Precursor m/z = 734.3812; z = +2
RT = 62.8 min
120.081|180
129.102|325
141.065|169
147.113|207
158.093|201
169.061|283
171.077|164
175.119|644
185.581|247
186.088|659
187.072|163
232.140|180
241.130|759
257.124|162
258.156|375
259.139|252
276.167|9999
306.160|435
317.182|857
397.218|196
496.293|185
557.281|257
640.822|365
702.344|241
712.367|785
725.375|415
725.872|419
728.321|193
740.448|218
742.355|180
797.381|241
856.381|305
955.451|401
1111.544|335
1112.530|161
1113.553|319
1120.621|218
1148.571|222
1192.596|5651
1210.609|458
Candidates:
1. TRVGVVQYSSDTR: 0.99
Formula: C61H102N20O22
Calculated monoisotopic mass: 1466.7478 Da
Share of listed intensity explained: 75%
Cleavages seen: 7 of 12
From protein: Collagen alpha-1(XII) chain (COL12A1, Q99715)
Species: Homo sapiens
Order taken from the database: T1-R2, G4-V5, Y8-D11
What each peak is: 175.119 y1 | 276.167 y2 | 728.321 y6 | 856.381 y7 | 955.451 y8 | 1111.544 y10 | 1210.609 y11 | 258.156 b2 | 740.448 b7 | 1192.596 b11 | 158.093 y1-NH3 | 259.139 y2-NH3 | 241.130 b2-NH3 | 397.218 b4-NH3 | 496.293 b5-NH3 | 725.375 prec-H2O++ | 725.872 prec-NH3++

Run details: Organism: Homo sapiens. The sample: material: high-grade serous ovarian tumour tissue; clinical group: high-grade serous ovarian cancer. Proteins were digested with trypsin. Fragmented using HCD.